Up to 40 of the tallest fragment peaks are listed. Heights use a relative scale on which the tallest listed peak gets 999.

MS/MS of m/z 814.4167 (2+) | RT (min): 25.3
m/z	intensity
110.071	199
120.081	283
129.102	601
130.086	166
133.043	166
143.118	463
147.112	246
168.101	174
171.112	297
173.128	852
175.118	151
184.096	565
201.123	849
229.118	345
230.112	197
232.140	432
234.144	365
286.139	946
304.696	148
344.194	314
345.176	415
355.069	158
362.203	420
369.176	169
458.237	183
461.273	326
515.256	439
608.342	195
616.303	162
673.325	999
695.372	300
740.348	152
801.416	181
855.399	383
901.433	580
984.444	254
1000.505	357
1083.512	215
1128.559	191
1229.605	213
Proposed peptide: GIDLTQVK(+100.02)GTGPEGR (high, 99%)
Chemical formula: C68H114N20O26
Share of listed intensity explained: 39%
Backbone bonds with an ion: 12 of 14
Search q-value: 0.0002
Taxon: Mus musculus
Residues whose order the peaks leave open: G1-I2, P12-E13
Fragment assignments: 143.118 is a2 | 171.112 is b2 | 175.118 is y1 | 232.140 is y2 | 286.139 is b3 | 458.237 is y4 | 515.256 is y5 | 616.303 is y6 | 673.325 is y7 | 901.433 is y8 | 1000.505 is y9 | 1128.559 is y10 | 1229.605 is y11

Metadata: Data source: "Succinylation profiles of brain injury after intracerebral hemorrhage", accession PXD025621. Species sampled: Mus musculus. Conditions of this sample: strain: C57BL/6; material: brain tissue; treatment: sham (saline injection); time: 3 days after surgery; extract: succinyllysine-enriched peptides. Digestion: trypsin. These are HCD spectra acquired on Q Exactive HF.